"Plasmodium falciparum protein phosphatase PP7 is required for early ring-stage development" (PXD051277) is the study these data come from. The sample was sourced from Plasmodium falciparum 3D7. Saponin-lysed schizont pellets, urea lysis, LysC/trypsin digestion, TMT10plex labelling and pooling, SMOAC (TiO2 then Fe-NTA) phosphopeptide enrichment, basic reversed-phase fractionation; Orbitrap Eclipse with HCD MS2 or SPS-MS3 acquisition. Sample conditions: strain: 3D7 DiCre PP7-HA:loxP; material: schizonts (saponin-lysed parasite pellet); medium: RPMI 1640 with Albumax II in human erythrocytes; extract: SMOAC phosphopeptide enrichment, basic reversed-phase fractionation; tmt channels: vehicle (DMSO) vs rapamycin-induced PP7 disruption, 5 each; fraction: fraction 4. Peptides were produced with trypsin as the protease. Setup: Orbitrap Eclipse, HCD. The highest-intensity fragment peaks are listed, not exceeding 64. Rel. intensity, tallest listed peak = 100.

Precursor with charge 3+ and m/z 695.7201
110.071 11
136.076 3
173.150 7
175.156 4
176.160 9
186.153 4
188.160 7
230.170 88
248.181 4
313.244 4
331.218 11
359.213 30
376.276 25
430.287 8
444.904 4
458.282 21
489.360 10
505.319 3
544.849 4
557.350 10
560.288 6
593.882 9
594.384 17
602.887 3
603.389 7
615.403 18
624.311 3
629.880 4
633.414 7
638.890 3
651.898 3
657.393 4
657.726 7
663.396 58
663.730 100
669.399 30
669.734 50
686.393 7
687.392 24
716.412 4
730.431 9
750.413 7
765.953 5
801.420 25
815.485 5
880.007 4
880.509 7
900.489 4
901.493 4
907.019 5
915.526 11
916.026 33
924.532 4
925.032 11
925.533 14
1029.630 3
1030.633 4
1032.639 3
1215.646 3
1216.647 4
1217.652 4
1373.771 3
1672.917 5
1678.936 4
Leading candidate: [+229.1629]-EVVEDVK[+229.1629]DGS[+79.9663]LK[+229.1629], probability 0.99
Modified residues: a TMT 6/10/11-plex tag on the N-terminus, a TMT 6/10/11-plex tag on K7, phosphorylation on S10 and a TMT 6/10/11-plex tag on K12
Formula: C80[13C]12H157N17[15N]3O31P
Calculated mass: 2084.1375 Da
Mass error: +0.5 ppm
Share of listed intensity explained: 37%
Bond coverage: 8 of 11
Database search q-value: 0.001
Protein match: Cleavage and polyadenylation specificity factor subunit 2 (PF3D7_0819000, Q8IB25)
Position in protein: 734-745
Taxon: Plasmodium falciparum
Order taken from the database: K7-S10
Peak assignments:
110.071 11 none
136.076 3 none
173.150 7 none
175.156 4 none
176.160 9 none
186.153 4 none
188.160 7 none
230.170 88 intact tag
248.181 4 none
313.244 4 none
331.218 11 a1
359.213 30 b1
376.276 25 y1
430.287 8 a2
444.904 4 none
458.282 21 b2
489.360 10 y2
505.319 3 none
544.849 4 none
557.350 10 b3
560.288 6 none
593.882 9 y7-H3PO4^2+
594.384 17 none
602.887 3 none
603.389 7 none
615.403 18 y4-H3PO4
624.311 3 none
629.880 4 none
633.414 7 none
638.890 3 none
651.898 3 none
657.393 4 none
657.726 7 none
663.396 58 none
663.730 100 none
669.399 30 none
669.734 50 none
686.393 7 b4
687.392 24 internal DVK[+229.1629]D
716.412 4 none
730.431 9 y5-H3PO4
750.413 7 none
765.953 5 none
801.420 25 b5
815.485 5 none
880.007 4 none
880.509 7 none
900.489 4 b6
901.493 4 b6 isotope
907.019 5 none
915.526 11 none
916.026 33 none
924.532 4 none
925.032 11 none
925.533 14 none
1029.630 3 none
1030.633 4 none
1032.639 3 none
1215.646 3 none
1216.647 4 none
1217.652 4 none
1373.771 3 none
1672.917 5 none
1678.936 4 none